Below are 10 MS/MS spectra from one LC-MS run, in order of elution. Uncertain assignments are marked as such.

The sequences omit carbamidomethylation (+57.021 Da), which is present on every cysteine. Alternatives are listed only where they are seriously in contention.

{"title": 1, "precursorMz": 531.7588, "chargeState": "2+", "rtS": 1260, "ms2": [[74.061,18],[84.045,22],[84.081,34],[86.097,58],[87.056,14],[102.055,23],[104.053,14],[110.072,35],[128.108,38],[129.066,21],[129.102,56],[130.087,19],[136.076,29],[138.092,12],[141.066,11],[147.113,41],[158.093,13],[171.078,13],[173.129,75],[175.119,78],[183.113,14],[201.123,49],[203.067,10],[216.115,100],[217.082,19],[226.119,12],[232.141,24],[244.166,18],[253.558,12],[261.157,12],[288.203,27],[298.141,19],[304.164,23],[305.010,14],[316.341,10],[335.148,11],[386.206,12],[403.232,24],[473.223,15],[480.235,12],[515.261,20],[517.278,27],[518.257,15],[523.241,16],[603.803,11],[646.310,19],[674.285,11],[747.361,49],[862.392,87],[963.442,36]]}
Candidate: VTDTQDVER (99%)
Assigned peaks: 74.061 immonium T | 84.045 immonium E-H2O | 102.055 immonium E | 158.093 y1-NH3 | 173.129 a2 | 175.119 y1 | 183.113 b2-H2O | 201.123 b2 | 217.082 int. TD | 298.141 b3-H2O | 304.164 y2 | 386.206 y3-NH3 | 403.232 y3 | 473.223 y8-H2O^2+ | 518.257 y4 | 523.241 p-NH3^2+ | 646.310 y5 | 747.361 y6 | 862.392 y7 | 963.442 y8

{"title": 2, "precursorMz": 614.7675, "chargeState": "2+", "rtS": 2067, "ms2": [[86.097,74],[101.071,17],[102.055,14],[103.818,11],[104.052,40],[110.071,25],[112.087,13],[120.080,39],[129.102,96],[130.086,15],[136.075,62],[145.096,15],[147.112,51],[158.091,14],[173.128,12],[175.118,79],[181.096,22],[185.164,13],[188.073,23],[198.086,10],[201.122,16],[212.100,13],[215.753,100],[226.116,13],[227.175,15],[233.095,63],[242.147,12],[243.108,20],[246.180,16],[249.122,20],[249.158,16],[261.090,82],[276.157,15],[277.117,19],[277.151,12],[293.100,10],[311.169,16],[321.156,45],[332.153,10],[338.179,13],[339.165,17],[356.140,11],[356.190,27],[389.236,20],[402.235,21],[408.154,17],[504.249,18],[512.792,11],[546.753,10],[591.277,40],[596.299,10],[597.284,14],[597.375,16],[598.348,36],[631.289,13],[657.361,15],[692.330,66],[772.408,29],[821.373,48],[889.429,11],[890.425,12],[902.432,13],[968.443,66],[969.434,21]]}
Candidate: MEFETSGSGQR (95%)
Assigned peaks: 101.071 immonium Q | 102.055 immonium E | 104.052 immonium M | 112.087 immonium R-NH3 | 120.080 immonium F | 158.091 y1-NH3 | 175.118 y1 | 233.095 a2 | 261.090 b2 | 408.154 b3 | 504.249 y5 | 591.277 y6 | 692.330 y7 | 821.373 y8 | 968.443 y9

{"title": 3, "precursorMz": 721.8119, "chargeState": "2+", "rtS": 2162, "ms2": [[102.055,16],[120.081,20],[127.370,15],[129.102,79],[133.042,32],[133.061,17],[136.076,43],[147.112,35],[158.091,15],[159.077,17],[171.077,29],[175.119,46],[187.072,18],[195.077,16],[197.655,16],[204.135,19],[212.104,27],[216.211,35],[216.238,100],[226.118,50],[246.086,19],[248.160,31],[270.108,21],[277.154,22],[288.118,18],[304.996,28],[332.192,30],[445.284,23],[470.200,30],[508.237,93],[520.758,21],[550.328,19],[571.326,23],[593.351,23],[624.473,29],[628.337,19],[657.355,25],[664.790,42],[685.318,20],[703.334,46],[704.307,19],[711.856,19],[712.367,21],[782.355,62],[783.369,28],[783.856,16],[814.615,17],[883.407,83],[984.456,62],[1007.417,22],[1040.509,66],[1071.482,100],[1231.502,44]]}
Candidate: NPCSTTGCYNIR (99%)
Assigned peaks: 133.042 immonium C(cam) | 136.076 immonium Y | 158.091 y1-NH3 | 175.119 y1 | 195.077 b2-NH3 | 212.104 b2 | 664.790 y11^2+ | 782.355 y6 | 883.407 y7 | 984.456 y8 | 1071.482 y9 | 1231.502 y10

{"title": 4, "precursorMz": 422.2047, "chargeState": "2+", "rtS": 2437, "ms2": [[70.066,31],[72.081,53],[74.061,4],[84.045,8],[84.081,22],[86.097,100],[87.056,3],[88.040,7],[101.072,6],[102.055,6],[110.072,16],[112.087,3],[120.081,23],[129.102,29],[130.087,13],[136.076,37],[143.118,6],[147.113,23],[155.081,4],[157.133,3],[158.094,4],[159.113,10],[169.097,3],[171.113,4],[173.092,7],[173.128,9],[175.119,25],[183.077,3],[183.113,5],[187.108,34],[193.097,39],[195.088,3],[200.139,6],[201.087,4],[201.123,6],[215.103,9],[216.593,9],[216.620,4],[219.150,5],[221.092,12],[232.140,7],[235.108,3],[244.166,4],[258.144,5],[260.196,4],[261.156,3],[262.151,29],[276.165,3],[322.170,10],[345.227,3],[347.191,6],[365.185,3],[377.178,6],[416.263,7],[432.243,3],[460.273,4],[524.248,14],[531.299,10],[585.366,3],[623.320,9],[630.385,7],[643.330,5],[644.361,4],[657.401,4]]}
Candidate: GYVFDSR (80%)
Assigned peaks: 72.081 immonium V | 88.040 immonium D | 112.087 immonium R-NH3 | 120.081 immonium F | 136.076 immonium Y | 158.094 y1-NH3 | 175.119 y1 | 193.097 a2 | 221.092 b2 | 262.151 y2 | 377.178 y3 | 524.248 y4 | 623.320 y5

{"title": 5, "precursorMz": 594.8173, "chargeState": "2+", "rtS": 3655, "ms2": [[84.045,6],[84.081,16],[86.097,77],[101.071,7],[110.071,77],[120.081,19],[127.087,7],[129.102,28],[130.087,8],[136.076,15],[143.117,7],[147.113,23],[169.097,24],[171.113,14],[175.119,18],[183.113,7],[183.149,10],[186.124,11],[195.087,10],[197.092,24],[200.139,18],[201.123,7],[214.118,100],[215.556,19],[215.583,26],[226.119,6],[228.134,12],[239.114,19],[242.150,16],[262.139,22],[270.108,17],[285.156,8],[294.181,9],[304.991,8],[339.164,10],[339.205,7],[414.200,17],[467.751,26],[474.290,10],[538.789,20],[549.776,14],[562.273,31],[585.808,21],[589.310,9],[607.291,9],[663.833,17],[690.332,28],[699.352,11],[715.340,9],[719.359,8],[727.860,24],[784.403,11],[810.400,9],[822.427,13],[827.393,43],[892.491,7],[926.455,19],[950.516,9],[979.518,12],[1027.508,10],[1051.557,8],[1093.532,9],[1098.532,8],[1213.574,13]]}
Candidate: HTFTLDLVDK (85%)
Assigned peaks: 84.081 immonium K-NH3 | 86.097 immonium L/I | 110.071 immonium H | 120.081 immonium F | 129.102 y1-H2O | 130.087 y1-NH3 | 147.113 y1 | 239.114 b2 | 262.139 y2 | 474.290 y4 | 585.808 p-H2O^2+ | 589.310 y5 | 715.340 b6 | 810.400 b7-H2O | 950.516 y8 | 1051.557 y9

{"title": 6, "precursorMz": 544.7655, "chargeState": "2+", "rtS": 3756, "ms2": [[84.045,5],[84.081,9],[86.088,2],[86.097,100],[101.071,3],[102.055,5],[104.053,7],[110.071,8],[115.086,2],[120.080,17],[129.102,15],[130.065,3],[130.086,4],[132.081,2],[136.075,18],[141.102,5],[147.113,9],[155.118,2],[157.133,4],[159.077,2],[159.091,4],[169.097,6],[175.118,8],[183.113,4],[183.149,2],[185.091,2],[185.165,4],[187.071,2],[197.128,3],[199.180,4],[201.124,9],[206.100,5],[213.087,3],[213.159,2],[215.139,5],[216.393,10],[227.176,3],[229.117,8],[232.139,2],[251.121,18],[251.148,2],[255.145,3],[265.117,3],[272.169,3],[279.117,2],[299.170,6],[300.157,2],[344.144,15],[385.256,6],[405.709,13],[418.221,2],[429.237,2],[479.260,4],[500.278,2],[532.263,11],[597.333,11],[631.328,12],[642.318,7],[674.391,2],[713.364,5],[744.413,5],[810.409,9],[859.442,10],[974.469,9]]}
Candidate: MFPAYGFGAK (80%)
Assigned peaks: 84.081 immonium K-NH3 | 104.053 immonium M | 120.080 immonium F | 129.102 y1-H2O | 130.086 y1-NH3 | 136.075 immonium Y | 147.113 y1 | 201.124 y2-NH3 | 251.121 a2 | 279.117 b2 | 405.709 y8^2+ | 479.260 y5 | 642.318 y6 | 713.364 y7 | 810.409 y8
Probable co-eluting peptide: IDDLVNWGR, 2+, precursor 544.28. Ions: 175.118 y1 | 229.117 b2 | 232.139 y2 | 344.144 b3 | 418.221 y3 | 532.263 y4 | 631.328 y5 | 744.413 y6 | 859.442 y7 | 974.469 y8

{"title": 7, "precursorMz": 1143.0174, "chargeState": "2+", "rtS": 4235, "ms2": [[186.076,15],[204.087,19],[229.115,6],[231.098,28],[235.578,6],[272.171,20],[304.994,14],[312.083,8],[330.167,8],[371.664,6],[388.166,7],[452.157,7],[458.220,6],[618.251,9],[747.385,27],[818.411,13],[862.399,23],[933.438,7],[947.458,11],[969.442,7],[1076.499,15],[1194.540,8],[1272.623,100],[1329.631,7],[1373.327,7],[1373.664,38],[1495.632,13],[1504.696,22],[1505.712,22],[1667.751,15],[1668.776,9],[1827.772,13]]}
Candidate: unassigned

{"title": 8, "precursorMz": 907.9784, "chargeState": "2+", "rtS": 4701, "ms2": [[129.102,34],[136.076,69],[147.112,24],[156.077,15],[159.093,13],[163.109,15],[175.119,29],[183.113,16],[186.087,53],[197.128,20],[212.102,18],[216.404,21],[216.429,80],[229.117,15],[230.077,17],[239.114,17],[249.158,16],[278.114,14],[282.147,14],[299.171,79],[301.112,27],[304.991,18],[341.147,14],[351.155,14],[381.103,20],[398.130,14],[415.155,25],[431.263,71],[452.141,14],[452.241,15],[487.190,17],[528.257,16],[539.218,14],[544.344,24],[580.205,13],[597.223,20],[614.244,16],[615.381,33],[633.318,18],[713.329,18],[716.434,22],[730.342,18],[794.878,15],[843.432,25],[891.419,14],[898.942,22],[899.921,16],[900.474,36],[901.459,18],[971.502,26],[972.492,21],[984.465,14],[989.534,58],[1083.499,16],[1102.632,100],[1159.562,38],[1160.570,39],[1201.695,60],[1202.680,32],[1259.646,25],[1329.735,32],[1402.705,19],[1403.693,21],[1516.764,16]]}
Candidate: no confident match

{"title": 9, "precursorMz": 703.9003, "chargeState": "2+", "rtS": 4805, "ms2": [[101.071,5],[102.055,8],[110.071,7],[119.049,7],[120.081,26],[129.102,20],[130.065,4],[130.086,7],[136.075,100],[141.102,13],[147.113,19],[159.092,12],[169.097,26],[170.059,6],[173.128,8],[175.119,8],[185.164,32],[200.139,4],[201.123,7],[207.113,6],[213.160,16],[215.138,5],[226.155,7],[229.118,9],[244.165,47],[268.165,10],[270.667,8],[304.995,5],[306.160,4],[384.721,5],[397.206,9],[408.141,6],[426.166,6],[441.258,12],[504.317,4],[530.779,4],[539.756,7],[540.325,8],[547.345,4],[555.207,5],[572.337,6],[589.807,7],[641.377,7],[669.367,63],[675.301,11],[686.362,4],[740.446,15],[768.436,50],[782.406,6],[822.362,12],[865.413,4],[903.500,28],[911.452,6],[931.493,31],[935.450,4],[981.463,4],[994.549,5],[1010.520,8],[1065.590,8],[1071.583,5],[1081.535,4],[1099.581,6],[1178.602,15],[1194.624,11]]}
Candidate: no confident match

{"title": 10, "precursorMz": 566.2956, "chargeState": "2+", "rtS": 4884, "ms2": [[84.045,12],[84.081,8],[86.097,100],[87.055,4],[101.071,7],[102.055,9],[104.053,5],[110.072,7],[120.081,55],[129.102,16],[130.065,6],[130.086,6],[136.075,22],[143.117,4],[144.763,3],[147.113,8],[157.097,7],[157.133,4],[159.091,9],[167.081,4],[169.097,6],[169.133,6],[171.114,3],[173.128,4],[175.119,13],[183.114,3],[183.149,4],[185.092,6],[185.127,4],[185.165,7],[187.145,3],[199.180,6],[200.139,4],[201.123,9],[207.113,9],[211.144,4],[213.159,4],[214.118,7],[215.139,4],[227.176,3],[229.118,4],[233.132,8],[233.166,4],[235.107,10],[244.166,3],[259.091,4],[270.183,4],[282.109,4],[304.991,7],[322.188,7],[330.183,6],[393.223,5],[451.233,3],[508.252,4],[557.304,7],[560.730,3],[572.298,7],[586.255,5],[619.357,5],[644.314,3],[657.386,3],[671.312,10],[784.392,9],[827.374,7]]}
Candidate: FSLLYDAFR (95%)
Assigned peaks: 86.097 immonium L/I | 120.081 immonium F | 136.075 immonium Y | 173.128 int. SL-CO | 175.119 y1 | 183.114 int. SL-H2O | 199.180 int. LL-CO | 201.123 int. SL | 207.113 a2 | 227.176 int. LL | 235.107 b2 | 322.188 y2 | 330.183 b3-H2O | 393.223 y3 | 508.252 y4 | 671.312 y5 | 784.392 y6

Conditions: Proteins were digested with trypsin. How were the spectra acquired? On Q Exactive HF-X, using HCD.